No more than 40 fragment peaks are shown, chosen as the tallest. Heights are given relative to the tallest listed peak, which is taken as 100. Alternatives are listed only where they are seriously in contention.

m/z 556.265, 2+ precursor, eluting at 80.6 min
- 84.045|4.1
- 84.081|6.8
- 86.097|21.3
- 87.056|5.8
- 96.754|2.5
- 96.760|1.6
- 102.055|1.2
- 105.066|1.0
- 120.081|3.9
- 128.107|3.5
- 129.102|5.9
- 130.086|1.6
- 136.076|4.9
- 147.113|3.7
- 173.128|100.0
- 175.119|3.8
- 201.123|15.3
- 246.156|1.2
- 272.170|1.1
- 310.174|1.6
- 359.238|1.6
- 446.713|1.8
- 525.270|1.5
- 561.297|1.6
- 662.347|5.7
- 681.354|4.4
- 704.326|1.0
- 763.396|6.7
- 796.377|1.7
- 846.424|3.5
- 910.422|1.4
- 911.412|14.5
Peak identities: {"147.113": "y1 +K", "310.174": "y2 +Y", "525.270": "y4 +NT", "681.354": "y6 +GV", "796.377": "y7 +D", "911.412": "y8 +D", "201.123": "b2 +SI", "129.102": "y1-H2O", "130.086": "y1-NH3", "173.128": "a2", "84.081": "imm K-NH3", "86.097": "imm L/I", "87.056": "imm N", "136.076": "imm Y"}
First choice: SIDDGVNTYK
Assignment confidence: 99%
Modifications: none | Elemental formula: C47H74N12O19 | Theoretical neutral mass: 1110.5193 Da | Share of listed intensity explained: 80% | Bond coverage: 6 of 9 | Measured neutral mass: 1110.515 Da
Further peaks fit a co-eluting peptide: SIM[+15.9949]TTSDIAR (2+), giving y1 175.119, y2 246.156, y3 359.238, y5 561.297, y6 662.347, y7 763.396, y8 910.422

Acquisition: Biological source: Trichoplax sp. H2. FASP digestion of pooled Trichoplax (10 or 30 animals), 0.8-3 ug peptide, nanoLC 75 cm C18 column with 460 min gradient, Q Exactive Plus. The sample was digested using trypsin. The peptide ions were fragmented by HCD.